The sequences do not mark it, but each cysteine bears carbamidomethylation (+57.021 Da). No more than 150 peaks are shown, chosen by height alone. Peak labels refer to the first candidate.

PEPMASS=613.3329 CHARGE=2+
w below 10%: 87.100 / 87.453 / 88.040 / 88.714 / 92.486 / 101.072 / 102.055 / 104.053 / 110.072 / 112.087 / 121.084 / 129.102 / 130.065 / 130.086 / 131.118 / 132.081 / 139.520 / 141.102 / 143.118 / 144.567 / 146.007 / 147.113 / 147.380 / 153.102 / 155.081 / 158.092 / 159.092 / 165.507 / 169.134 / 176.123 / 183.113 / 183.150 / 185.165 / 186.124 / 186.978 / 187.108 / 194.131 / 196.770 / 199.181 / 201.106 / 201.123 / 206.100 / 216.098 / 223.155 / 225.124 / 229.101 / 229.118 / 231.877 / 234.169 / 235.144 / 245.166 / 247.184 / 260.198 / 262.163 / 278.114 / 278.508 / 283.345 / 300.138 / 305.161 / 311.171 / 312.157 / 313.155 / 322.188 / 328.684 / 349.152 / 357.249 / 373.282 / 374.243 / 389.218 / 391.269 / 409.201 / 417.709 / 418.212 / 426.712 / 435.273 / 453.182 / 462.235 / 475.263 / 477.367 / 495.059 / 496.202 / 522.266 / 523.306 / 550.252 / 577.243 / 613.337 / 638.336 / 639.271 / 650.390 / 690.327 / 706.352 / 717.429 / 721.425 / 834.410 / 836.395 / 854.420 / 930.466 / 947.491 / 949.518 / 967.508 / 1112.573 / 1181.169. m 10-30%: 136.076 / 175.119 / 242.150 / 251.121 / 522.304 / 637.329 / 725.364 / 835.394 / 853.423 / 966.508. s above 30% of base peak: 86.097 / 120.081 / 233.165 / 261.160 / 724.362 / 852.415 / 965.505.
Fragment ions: 175.119 y1 +R | 322.188 y2 +F | 435.273 y3 +L | 522.304 y4 +S | 637.329 y5 +D | 724.362 y6 +S | 852.415 y7 +Q | 426.712 y7(2+) | 965.505 y8 +L | 1112.573 y9 +F | 261.160 b2 +LF | 374.243 b3 +L | 158.092 y1-NH3 | 305.161 y2-NH3 | 706.352 y6-H2O | 834.410 y7-H2O | 835.394 y7-NH3 | 417.709 y7-H2O(2+) | 947.491 y8-H2O | 233.165 a2 | 183.113 internal SL-H2O | 201.123 internal SL | 216.098 internal QS | 242.150 internal LQ | 389.218 internal FLQ | 86.097 imm L/I | 88.040 imm D | 101.072 imm Q | 112.087 imm R-NH3 | 120.081 imm F | 87.100 imm L/I+i | 121.084 imm F+i | 176.123 y1+i | 234.169 a2+i | 262.163 b2+i | 418.212 y7-H2O(2+)+i | 523.306 y4+i | 638.336 y5+i | 725.364 y6+i | 836.395 y7-NH3+i | 853.423 y7+i | 854.420 y7+2i | 966.508 y8+i | 967.508 y8+2i
Match: LFLQSDSLFR (confidence 99%)
Elemental formula: C57H88N14O16
Mass error: +0.8 ppm
Cleavages seen: 9 of 9
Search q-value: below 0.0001
From protein: Apolipoprotein Ba (apoba, A0A8C4DSJ0)
Organism: Dicentrarchus labrax
Observed mass: 1224.651 Da

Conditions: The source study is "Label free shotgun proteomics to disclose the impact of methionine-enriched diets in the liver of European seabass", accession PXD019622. Species sampled: Dicentrarchus labrax. Sample details: material: liver; time: 85 days of feeding. The proteins were cleaved with trypsin. For these measurements the instrument was Q Exactive.